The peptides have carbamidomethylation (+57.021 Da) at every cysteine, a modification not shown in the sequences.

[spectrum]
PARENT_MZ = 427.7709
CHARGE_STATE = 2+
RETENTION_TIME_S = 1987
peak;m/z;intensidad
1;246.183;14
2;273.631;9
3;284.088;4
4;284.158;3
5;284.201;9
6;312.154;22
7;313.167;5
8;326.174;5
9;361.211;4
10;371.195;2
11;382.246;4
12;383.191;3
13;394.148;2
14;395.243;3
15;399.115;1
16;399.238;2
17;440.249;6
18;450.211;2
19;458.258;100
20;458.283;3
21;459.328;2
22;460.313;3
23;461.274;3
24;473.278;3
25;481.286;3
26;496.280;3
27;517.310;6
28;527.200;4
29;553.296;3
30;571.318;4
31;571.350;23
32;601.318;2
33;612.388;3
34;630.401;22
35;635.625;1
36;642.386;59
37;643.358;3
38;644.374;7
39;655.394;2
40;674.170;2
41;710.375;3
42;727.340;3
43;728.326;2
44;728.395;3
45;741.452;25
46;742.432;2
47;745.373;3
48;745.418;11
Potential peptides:
- LVALPDVK - 50%
- IVALPDVK - 50%
Measured neutral mass: 853.527 Da
Assignments under the best match:
| m/z | ion |
|---|---|
| 246.183 | y2 |
| 284.201 | b3 |
| 326.174 | int LPD |
| 361.211 | y3 |
| 440.249 | y4-H2O |
| 458.258 | y4 |
| 571.350 | y5 |
| 642.386 | y6 |
| 741.452 | y7 |

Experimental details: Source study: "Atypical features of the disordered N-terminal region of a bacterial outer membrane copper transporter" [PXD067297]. The sample under study is from Caulobacter vibrioides NA1000. The sample: strain: NA1000; medium: PYE. The proteins underwent trypsin digestion. Mass spectrometer: timsTOF Pro.